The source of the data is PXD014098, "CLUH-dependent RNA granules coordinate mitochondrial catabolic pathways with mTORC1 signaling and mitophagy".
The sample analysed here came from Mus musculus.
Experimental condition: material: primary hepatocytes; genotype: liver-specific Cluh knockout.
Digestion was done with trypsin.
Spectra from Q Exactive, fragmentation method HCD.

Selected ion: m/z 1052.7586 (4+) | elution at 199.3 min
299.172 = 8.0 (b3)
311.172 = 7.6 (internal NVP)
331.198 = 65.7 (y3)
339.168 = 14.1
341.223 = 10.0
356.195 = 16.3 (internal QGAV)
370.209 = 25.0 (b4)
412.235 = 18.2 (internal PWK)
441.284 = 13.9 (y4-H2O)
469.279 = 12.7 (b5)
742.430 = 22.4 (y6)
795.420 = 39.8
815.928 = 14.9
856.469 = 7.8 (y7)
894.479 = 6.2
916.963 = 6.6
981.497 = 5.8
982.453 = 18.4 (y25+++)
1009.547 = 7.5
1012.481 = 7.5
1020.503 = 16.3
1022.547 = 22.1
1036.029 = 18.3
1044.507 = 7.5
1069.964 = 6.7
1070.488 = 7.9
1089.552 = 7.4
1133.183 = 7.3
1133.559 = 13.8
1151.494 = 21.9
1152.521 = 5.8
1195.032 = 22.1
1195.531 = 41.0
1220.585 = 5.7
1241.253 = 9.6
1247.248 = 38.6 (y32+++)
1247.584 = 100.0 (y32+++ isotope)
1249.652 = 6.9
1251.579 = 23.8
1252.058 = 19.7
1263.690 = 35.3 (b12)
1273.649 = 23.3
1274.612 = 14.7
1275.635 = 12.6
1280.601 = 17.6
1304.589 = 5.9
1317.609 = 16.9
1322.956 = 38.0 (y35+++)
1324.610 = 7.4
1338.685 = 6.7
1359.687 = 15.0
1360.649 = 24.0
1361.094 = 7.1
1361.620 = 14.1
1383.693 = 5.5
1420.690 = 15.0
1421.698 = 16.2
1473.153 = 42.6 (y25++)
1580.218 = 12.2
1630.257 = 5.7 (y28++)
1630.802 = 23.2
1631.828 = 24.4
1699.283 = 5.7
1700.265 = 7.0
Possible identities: {"LQGAVPFVHTNVPQSM(ox)LSYDC(cam)SNPLFGQTM(ox)NPWKPSK": "moderate", "LQGAVPFVHTNVP(ox)QSM(ox)LSYDC(cam)SNPLFGQTMNPWKPSK": "very weak", "LQGAVPFVHTNVPQSMLSYDC(cam)SNP(ox)LFGQTM(ox)NPWKPSK": "very weak"}
Organism: Mus musculus